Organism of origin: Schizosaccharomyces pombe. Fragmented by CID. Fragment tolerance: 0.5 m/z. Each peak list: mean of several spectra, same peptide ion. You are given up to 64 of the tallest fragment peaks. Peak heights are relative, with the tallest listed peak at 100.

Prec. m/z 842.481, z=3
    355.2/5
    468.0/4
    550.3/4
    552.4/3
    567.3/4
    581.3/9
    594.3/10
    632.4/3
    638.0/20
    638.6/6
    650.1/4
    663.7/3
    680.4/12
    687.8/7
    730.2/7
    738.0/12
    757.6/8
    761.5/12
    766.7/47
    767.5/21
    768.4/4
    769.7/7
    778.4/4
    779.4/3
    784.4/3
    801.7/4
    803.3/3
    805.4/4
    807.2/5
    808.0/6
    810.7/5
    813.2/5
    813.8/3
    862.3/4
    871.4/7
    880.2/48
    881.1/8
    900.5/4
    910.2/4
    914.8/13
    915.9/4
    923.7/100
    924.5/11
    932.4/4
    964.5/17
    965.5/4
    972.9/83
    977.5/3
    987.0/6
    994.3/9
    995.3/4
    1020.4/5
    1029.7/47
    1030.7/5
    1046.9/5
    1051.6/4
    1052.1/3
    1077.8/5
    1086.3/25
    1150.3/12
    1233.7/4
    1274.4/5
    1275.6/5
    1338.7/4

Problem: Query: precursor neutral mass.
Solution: Result 2524.421 Da; calc: (m/z − 1.00728) × 3.

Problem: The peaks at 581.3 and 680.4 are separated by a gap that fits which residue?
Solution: Peak-to-peak difference 99.1; matches valine (V), residue mass 99.1.

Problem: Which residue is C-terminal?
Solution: The residue is arginine (R).

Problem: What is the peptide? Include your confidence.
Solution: LLQLLVSNLGTVSNSHAFVMLIR
Est. probability: 99%

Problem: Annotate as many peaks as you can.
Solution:
  778.4 y(6)
  594.3 y(10)++
  638.0 y(11)++ +S
  738.0 y(13)++ +TV
  766.7 y(14)++ +G
  880.2 y(16)++ +NL
  923.7 y(17)++ +S
  972.9 y(18)++ +V
  1029.7 y(19)++ +L
  1086.3 y(20)++ +L
  1150.3 y(21)++ +Q
  355.2 b(3) +LLQ
  581.3 b(5) +LL
  680.4 b(6) +V
  994.3 b(9) +SNL
  1051.6 b(10) +G
  1338.7 b(13) +TVS
  977.5 b(9)-NH3
  1233.7 b(12)-H2O
  914.8 y(17)-H2O++ or y(17)-NH3++
  964.5 y(18)-NH3++ or y(18)-H2O++
  995.3 b(9) isotope

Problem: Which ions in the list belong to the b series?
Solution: b3, b5, b6, b9, b10 and b13.

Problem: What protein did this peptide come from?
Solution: Probable coatomer subunit gamma (sec21, P87140), residues 233 to 255.